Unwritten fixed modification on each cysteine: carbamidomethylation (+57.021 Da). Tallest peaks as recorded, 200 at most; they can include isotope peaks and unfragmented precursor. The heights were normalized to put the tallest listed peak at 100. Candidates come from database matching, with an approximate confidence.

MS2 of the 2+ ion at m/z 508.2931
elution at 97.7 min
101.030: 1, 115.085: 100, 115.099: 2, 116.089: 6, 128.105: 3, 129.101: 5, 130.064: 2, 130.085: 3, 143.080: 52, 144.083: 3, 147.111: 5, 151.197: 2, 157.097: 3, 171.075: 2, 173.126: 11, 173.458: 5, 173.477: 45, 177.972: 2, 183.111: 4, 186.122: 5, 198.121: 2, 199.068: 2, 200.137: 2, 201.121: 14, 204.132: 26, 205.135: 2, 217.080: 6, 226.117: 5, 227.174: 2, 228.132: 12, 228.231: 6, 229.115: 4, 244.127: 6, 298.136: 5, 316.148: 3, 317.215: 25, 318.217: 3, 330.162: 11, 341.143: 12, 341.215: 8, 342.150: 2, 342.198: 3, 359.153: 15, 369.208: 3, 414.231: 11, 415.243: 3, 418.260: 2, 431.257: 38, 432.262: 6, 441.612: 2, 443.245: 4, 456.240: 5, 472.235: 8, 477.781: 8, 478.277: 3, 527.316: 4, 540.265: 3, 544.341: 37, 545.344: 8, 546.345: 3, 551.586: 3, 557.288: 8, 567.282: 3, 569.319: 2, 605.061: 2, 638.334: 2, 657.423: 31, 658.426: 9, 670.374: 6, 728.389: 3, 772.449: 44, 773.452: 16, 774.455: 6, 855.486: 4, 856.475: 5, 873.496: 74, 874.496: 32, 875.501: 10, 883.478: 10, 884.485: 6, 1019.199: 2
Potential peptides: {"[+43.0058]-VTDLLNLGK": "very likely, 85%"}
Modifications: carbamylation on the N-terminus | Mass error: +0.7 ppm | Intensity explained: 80% | Bonds covered: 8 of 8 | Observed mass: 1014.572 Da
Identified fragments:
* 115.085 = a1
* 116.089 = a1 13C
* 129.101 = y1-18
* 130.085 = y1-17
* 143.080 = b1
* 144.083 = b1 13C
* 147.111 = y1
* 186.122 = y2-18
* 199.068 = internal-TD-18
* 200.137 = internal-LN-28
* 201.121 = internal-DL-28
* 204.132 = y2
* 205.135 = y2 13C
* 217.080 = internal-TD
* 226.117 = b2-18
* 227.174 = internal-LL
* 228.132 = internal-LN
* 229.115 = internal-DL
* 244.127 = b2
* 317.215 = y3
* 318.217 = y3 13C
* 330.162 = internal-TDL
* 341.143 = b3-18
* 341.215 = internal-LLN
* 342.198 = internal-DLL
* 359.153 = b3
* 414.231 = y4-17
* 431.257 = y4
* 432.262 = y4 13C
* 443.245 = internal-TDLL
* 456.240 = internal-DLLN
* 472.235 = b4
* 527.316 = y5-17
* 544.341 = y5
* 545.344 = y5 13C
* 546.345 = y5 13C2
* 657.423 = y6
* 658.426 = y6 13C
* 772.449 = y7
* 773.452 = y7 13C
* 774.455 = y7 13C2
* 855.486 = y8-18
* 856.475 = y8-17
* 873.496 = y8
* 874.496 = y8 13C
* 875.501 = y8 13C2

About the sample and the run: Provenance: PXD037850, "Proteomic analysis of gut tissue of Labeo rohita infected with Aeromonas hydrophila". Sample origin: Labeo rohita. Sample details: material: intestine tissue; treatment: vehicle (PBS injection); time: 48 hours post infection. The protease used was trypsin. Instrument: Orbitrap Fusion, HCD.